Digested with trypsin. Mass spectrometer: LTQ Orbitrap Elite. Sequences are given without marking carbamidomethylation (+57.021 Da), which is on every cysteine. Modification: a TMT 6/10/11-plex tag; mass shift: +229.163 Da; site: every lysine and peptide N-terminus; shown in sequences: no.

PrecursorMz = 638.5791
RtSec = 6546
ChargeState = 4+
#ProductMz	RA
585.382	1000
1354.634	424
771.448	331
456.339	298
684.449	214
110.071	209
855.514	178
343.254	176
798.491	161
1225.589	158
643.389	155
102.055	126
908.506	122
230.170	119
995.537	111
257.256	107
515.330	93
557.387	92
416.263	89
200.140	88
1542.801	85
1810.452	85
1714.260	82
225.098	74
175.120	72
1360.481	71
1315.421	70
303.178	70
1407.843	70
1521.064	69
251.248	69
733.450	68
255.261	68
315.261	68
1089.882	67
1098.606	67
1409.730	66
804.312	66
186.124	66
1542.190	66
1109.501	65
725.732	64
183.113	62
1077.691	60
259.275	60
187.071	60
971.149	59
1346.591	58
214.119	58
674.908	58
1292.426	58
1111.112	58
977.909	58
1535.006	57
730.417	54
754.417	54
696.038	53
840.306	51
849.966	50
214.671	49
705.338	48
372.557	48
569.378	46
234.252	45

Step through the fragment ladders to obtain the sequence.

With m/z 638.5791 and charge 4+, the precursor has a neutral mass of 2550.287 Da.

Reading the y ions from the C-terminus, with water plus a proton (19.018) as the start:
y1 175.120: +156.102 = R
y2 303.178: +128.058 = Q
y3 416.263: +113.085 = L/I
y4 515.330: +99.067 = V
y5 643.389: +128.059 = Q
y6 771.448: +128.059 = Q
y7 908.506: +137.058 = H
y8 995.537: +87.031 = S
y10 1225.589: +230.052 = perhaps D + D
y11 1354.634: +129.045 = E
The whole peptide (MH+) lies 1196.66 above the last y ion, matching an open gap

b-ion ladder, read starting at the N-terminus, from a single proton (1.007):
b1 343.254: +342.247 = L/I with the terminal +229.16
b2 456.339: +113.085 = L/I
b3 585.382: +129.043 = E
b4 684.449: +99.067 = V
b5 798.491: +114.042 = N
b6 855.514: +57.023 = G
b8 1098.606: +243.092 = tentatively D + Q, or E + N, or G + W, order unknown

The complement of y 1354.634 lies 99.06 from b 1098.606: V

These steps get as far as LLEVNG<gap 243.092>VE<gap 230.052>SHQQVLQR, leaving the gaps open. Mass does not tell L from I, so L stands for either.

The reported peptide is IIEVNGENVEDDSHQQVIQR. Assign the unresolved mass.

The gap of 243.092 is EN, calculated 243.086.
The gap of 230.052 is DD, calculated 230.054.
Its calculated mass is 2550.288 Da, and the precursor gives 2550.287.

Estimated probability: 0.99
Matched peaks:
585.382,b3
1354.634,y11
771.448,y6
456.339,b2
684.449,b4
110.071,imm. H
855.514,b6
343.254,b1
798.491,b5
1225.589,y10
643.389,y5
102.055,imm. E
908.506,y7
230.170,cleaved tag
995.537,y8
515.330,y4
557.387,a3
416.263,y3
225.098,SH internal
175.120,y1
303.178,y2
315.261,a1
1098.606,b8
186.124,VN-CO internal
187.071,GE internal
214.119,VN internal
754.417,y6-NH3